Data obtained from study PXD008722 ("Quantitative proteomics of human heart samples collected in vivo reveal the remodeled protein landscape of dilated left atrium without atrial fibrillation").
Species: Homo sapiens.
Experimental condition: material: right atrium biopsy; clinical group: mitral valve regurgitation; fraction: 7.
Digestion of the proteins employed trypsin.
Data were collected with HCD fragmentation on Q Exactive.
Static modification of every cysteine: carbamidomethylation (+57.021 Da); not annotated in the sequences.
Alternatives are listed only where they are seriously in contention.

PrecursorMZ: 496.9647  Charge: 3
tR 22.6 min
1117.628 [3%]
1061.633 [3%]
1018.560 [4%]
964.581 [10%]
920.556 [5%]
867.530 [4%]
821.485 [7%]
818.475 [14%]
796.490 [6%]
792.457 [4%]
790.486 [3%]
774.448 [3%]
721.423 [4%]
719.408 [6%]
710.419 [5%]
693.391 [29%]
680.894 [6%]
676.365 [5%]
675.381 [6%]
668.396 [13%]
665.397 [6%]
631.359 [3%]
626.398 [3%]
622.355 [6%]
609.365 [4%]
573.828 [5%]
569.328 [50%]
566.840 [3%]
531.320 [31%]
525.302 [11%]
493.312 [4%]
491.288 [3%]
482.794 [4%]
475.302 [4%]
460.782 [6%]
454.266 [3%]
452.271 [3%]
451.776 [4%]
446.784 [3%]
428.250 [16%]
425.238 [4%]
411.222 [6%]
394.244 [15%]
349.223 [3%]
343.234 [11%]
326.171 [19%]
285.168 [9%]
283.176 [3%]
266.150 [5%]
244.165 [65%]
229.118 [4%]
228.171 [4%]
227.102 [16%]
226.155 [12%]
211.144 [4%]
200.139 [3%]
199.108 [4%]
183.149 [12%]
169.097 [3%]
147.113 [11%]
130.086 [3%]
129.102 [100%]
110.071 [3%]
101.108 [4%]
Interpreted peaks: 147.113 -> y1, 244.165 -> y2, 343.234 -> y3, 569.328 -> y5, 285.168 -> y5 2+, 668.396 -> y6, 796.490 -> y7, 867.530 -> y8, 964.581 -> y9, 482.794 -> y9 2+, 1061.633 -> y10, 531.320 -> y10 2+, 566.840 -> y11 2+, 631.359 -> y12 2+, 680.894 -> y13 2+, 228.171 -> b2, 428.250 -> b4, 525.302 -> b5, 622.355 -> b6, 693.391 -> b7, 821.485 -> b8, 920.556 -> b9, 460.782 -> b9 2+, 573.828 -> b11 2+, 129.102 -> y1-H2O, 130.086 -> y1-NH3, 226.155 -> y2-H2O, 454.266 -> y4-H2O, 211.144 -> b2-NH3, 411.222 -> b4-NH3, 675.381 -> b7-H2O, 676.365 -> b7-NH3, 451.776 -> b9-H2O 2+, 452.271 -> b9-NH3 2+, 101.108 -> a1, 665.397 -> a7, 491.288 -> prec-NH3 3+, 169.097 -> internal AP, 199.108 -> internal PE-CO, 200.139 -> internal AK, 227.102 -> internal PE, 229.118 -> internal VE, 266.150 -> internal APP, 326.171 -> internal VPE, 394.244 -> internal PPAK, 425.238 -> internal VPEV, 493.312 -> internal PPAKV
Best candidate: KVEAPPAKVPEVPK [almost certain, 99%]
Molecular formula: C69H117N17O19 | Calculated monoisotopic mass: 1487.8712 Da | Explained intensity: 88% | Bonds covered: 12 of 13 | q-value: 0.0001 | Source protein: Titin (TTN, Q8WZ42) | Taxon: Homo sapiens | Measured neutral mass: 1487.872 Da | Residues the ladder does not order: P10-E11